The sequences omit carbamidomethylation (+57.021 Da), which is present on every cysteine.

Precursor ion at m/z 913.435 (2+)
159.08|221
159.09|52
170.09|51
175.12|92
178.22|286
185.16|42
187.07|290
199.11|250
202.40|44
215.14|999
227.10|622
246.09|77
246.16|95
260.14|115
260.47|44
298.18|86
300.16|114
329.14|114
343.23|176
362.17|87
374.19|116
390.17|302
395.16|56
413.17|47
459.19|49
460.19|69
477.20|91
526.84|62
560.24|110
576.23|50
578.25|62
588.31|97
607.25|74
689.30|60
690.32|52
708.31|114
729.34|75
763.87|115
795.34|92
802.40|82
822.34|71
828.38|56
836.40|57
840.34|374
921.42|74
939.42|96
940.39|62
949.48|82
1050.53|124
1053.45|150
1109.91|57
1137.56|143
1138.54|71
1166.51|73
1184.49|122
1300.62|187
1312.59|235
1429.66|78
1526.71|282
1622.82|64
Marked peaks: [(159.08, "a2"), (187.07, "b2"), (215.14, "y2"), (300.16, "b3"), (329.14, "internal-DVN"), (343.23, "y3"), (362.17, "internal-FDV"), (374.19, "internal-NMK"), (390.17, "internal-PEY"), (460.19, "internal-DVNM"), (477.20, "internal-PEYS"), (578.25, "internal-PEYST"), (588.31, "y5"), (763.87, "y13++"), (802.40, "y7"), (949.48, "y8"), (1050.53, "y9"), (1137.56, "y10"), (1300.62, "y11"), (1429.66, "y12"), (1526.71, "y13")]
Likeliest peptide: DALPEYSTFDVNMKPV (prob. 0.99)
Elemental formula: C82H124N18O27S; Monoisotopic mass: 1824.8604 Da; Intensity explained: 47%; Cleavages seen: 11 of 15; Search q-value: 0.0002; Taxon: Homo sapiens; Precursor neutral mass: 1824.855 Da; Residues the ladder does not order: D1-A2, D10-V11, N12-M13, P15-V16

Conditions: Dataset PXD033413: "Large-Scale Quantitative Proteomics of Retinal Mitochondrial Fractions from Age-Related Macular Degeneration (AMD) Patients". Sample origin: Homo sapiens. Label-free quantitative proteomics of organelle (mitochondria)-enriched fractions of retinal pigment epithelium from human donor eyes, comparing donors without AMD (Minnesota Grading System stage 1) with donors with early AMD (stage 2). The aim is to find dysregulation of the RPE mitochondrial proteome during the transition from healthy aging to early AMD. Proteins were proteolysed with trypsin. Mass spectrometer: Orbitrap Fusion Lumos.